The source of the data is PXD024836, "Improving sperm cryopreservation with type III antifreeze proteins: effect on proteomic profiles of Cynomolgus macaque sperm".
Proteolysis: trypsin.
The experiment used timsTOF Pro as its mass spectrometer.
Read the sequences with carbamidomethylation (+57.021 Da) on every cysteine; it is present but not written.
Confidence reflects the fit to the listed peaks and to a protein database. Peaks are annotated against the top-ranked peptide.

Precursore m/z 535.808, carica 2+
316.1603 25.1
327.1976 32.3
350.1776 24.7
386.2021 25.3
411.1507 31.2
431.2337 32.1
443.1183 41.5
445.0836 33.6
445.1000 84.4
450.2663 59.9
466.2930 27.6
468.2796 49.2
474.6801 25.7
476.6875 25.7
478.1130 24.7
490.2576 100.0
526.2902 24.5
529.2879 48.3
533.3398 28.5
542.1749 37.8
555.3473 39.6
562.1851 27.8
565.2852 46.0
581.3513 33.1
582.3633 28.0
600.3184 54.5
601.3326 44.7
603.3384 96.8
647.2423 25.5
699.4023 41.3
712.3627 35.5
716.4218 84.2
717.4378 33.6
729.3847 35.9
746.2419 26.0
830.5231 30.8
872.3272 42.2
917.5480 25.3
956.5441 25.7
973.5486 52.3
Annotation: {"490.26": "y4+", "603.34": "y5+ +L", "716.42": "y6+ +L", "973.55": "y9+ +GSL", "468.28": "b5+", "581.35": "b6+ +L", "386.20": "y3-NH3+", "699.40": "y6-NH3+", "956.54": "y9-NH3+", "450.27": "b5-H2O+"}
Proposed peptides:
1) PGSLLLSQQK | 0.85
Mods: none
Intensity explained: 35%
Backbone bonds with an ion: 4 of 9
Stretches of unproven order: G2-L4, S7-K10